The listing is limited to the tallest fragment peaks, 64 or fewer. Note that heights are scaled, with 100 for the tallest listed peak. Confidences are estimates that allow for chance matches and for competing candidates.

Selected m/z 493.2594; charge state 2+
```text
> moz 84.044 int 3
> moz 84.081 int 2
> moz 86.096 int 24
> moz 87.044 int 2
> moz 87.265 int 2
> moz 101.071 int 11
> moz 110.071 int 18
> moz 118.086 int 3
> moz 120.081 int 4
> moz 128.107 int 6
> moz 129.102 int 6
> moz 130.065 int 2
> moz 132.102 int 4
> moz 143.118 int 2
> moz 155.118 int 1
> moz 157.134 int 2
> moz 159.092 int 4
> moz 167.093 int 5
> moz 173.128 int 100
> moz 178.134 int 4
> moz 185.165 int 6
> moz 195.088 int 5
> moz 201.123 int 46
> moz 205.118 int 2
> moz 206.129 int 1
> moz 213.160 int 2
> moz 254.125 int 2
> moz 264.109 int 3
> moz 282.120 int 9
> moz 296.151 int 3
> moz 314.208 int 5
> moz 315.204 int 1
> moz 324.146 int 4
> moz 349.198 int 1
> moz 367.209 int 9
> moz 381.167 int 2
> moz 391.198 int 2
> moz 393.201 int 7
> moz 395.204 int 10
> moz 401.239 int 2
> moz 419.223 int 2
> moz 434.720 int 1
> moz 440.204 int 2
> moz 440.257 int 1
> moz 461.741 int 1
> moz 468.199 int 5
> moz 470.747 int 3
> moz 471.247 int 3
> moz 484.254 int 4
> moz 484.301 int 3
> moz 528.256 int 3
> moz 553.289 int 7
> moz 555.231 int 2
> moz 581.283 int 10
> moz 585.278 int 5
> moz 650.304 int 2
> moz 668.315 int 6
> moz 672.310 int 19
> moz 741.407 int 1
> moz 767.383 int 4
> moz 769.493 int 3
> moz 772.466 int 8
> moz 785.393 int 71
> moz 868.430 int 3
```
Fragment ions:
86.096 immonium L/I
110.071 immonium H
118.086 y1
159.092 immonium W
167.093 internal GH-28
173.128 a2
185.165 internal VL-28
195.088 internal GH
201.123 b2
205.118 y2
213.160 internal VL
264.109 internal SGH-18
282.120 internal SGH
296.151 internal HW-28
314.208 b3
324.146 internal HW
381.167 internal GHW
391.198 y3
393.201 y7^2+
395.204 internal LSGH
401.239 b4
434.720 b8^2+
468.199 internal SGHW
484.254 p-18^2+
528.256 y4
585.278 y5
672.310 y6
767.383 y7-18
785.393 y7
868.430 b8
Proposed sequence: TVLSGHWSV
Conf.: 99%
Competing matches: nothing close
Mods: none; Theoretical neutral mass: 984.5029 Da; Explained intensity: 76%; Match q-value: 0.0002; From protein: Endoplasmic reticulum transmembrane helix translocase (ATP13A1, Q9HD20); Residues: 114-122; Organism: Homo sapiens; Order not shown by the fragments: T1-V2

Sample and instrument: Organism: Homo sapiens. Conditions of this sample: run type: fraction series; strain: SK-N-MC expressing HLA-A*02:01; material: cells; health: Ewing sarcoma; treatment: interferon gamma; dose: 100 IU/mL; time: 24 h; extract: HLA class I peptides (bb7.2 immunoprecipitation); fraction: 2. Undigested sample; no protease applied. These are HCD spectra acquired on Orbitrap Fusion.